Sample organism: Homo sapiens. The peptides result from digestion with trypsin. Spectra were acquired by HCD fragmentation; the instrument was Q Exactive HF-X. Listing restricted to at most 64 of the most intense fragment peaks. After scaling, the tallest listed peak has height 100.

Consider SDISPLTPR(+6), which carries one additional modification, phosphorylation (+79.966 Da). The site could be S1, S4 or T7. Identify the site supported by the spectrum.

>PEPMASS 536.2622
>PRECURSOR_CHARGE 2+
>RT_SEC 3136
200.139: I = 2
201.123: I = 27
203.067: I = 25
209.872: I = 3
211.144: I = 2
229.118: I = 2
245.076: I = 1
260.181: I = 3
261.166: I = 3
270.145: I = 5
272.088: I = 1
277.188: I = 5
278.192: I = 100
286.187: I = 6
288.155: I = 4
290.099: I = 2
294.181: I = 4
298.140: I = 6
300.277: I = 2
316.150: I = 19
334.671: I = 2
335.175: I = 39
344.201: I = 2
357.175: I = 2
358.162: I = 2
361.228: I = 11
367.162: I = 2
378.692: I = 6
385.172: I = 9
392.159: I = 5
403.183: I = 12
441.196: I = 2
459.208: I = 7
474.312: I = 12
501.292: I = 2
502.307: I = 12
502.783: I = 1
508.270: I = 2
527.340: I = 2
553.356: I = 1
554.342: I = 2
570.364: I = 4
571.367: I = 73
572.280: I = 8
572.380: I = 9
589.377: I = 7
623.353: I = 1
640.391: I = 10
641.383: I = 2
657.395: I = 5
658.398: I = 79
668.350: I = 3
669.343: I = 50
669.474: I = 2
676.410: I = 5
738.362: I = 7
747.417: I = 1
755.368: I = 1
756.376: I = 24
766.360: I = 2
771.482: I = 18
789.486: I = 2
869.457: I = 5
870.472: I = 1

T7 fits y5²⁺ at 335.175, b4 at 403.183 and y5 at 669.343; the alternative, S4, fails to. Putting the modification on T7 matches b2 at 203.067, y5²⁺ at 335.175 and y5 at 669.343; putting it on S1 does not. Modification site T7, peptide SDISPLT(ph)PR(+6).

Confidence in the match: very high
Assigned peaks: 201.123 -> IS internal, 203.067 -> b2, 211.144 -> PL internal, 229.118 -> DI internal, 260.181 -> y2-H2O, 261.166 -> y2-NH3, 278.192 -> y2, 286.187 -> y5-H3PO4²⁺, 288.155 -> a3, 298.140 -> b3-H2O, 316.150 -> b3, 335.175 -> y5²⁺, 361.228 -> y3-H3PO4, 378.692 -> y6²⁺, 385.172 -> b4-H2O, 392.159 -> PLT(ph) internal, 403.183 -> b4, 441.196 -> y3-H2O, 459.208 -> y3, 474.312 -> y4-H3PO4, 571.367 -> y5-H3PO4, 658.398 -> y6-H3PO4, 669.343 -> y5, 738.362 -> y6-H2O, 756.376 -> y6, 771.482 -> y7-H3PO4, 869.457 -> y7